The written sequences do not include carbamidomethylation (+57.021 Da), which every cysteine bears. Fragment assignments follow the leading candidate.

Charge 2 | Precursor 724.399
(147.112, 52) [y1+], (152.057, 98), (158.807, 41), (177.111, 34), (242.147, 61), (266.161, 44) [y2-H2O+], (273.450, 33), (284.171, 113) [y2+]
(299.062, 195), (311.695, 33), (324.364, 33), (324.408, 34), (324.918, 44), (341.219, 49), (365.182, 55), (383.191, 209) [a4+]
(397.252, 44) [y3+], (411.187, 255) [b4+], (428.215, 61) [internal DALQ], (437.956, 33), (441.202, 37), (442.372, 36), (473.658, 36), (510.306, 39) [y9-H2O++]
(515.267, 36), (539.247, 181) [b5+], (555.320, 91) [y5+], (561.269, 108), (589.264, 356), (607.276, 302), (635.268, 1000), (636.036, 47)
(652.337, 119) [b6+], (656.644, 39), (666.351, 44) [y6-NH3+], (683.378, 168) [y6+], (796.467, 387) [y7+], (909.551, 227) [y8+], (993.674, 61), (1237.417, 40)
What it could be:
1. [Gln->pyro-Glu]-QDALQLLQSAIHK, probability 99%
Mods: cyclisation to pyroglutamate on the N-terminus | Molecular formula: C64H106N18O20 | Bond coverage: 8 of 12 | From protein: TOG domain-containing protein (gcn-1, B3CJ34) | Organism: Caenorhabditis elegans | Neutral mass: 1446.783 Da

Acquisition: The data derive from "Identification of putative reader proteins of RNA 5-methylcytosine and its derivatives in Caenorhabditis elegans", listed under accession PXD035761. Organism: Caenorhabditis elegans. Sample conditions: material: whole worm lysate, RNA bait pulldown; time: gravid adult; medium: NGM plates with E. coli HB101. Digestion was done with trypsin. Measured on Q Exactive. Fragments with a clear isotope pattern were recalculated as singly charged ions.